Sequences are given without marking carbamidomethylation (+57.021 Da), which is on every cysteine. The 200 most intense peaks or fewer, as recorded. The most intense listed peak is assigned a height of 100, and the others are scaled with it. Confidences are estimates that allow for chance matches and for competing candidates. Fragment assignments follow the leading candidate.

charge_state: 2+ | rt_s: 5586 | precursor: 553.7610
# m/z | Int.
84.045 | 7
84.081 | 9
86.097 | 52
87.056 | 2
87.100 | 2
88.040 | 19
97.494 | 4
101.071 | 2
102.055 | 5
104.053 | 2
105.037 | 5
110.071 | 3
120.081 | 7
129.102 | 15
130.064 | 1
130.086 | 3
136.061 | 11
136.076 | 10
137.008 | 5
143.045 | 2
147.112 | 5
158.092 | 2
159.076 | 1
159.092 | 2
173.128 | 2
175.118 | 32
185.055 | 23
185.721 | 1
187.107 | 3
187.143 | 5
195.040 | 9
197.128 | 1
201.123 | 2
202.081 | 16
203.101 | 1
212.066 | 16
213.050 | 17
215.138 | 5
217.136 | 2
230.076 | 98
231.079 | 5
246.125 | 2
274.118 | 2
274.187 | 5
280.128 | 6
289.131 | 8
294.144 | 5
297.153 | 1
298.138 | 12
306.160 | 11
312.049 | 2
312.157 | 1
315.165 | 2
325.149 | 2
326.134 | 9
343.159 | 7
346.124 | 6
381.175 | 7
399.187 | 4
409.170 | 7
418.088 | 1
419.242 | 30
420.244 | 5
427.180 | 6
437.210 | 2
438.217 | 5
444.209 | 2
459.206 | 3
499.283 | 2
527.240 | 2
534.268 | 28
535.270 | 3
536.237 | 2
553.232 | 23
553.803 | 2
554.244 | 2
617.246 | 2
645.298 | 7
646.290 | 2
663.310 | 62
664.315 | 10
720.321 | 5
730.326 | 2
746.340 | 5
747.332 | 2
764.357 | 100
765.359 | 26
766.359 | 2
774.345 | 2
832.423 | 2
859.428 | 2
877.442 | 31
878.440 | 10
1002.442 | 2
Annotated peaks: immonium E-H2O 84.05; immonium L/I 86.10; immonium N 87.06; immonium L/I iso1 87.10; a1 88.04; immonium E 102.06; immonium M 104.05; y1-NH3 158.09; y1 175.12; LT-CO internal 187.14; LT-H2O internal 197.13; a2 202.08; b2-H2O 212.07; b2-NH3 213.05; LT internal 215.14; b2 230.08; b2 iso1 231.08; y2-NH3 289.13; y2 306.16; a3 315.17; b3-H2O 325.15; b3-NH3 326.13; b3 343.16; TED internal 346.12; y3 419.24; y3 iso1 420.24; b4-NH3 427.18; b4 444.21; LTED internal 459.21; y4 534.27; y4 iso1 535.27; y5-H2O 645.30; y5-NH3 646.29; y5 663.31; y5 iso1 664.32; y6-H2O 746.34; y6-NH3 747.33; y6 764.36; y6 iso1 765.36; y6 iso2 766.36; y7-H2O 859.43; y7 877.44; y7 iso1 878.44
Candidates, best first:
1. DNLTEDIMR - 0.99
Monoisotopic mass: 1105.5074 Da; Precursor mass error: +0.1 ppm; Share of listed intensity explained: 74%; Protein: Vimentin (VIM, G7N1N6); Protein positions: 176-184; Species: Macaca mulatta; Residues the ladder does not order: D1-N2

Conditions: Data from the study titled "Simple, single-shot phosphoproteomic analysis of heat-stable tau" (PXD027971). The study's record names Macaca mulatta and Rattus norvegicus. The study develops an antibody-free, single-shot LC-MS/MS method to profile phosphorylation across the whole heat-stable tau protein, first in young versus aged rat frontal cortex and then in rhesus macaque prefrontal cortex. Macaques of different ages, young (<18 years) and aged (>18 years), including an aged animal with known low tau phosphorylation, were analysed. Each sample was run as total lysate and after TiO2 phosphopeptide enrichment, using either DTT or TCEP reduction. Heat-stable (boiled, high salt, beta-mercaptoethanol) brain lysate; DTT or TCEP reduction, iodoacetamide alkylation, trypsin digestion, C18 desalting; total or TiO2-enriched phosphopeptides; nanoAcquity C18 140 min gradient, Q Exactive Plus, top-20 DDA HCD. The sample: material: dorsolateral prefrontal cortex; time: 28.6 years of age; age group: aged; extract: heat-stable fraction, total lysate (unenriched). The sample was digested using trypsin.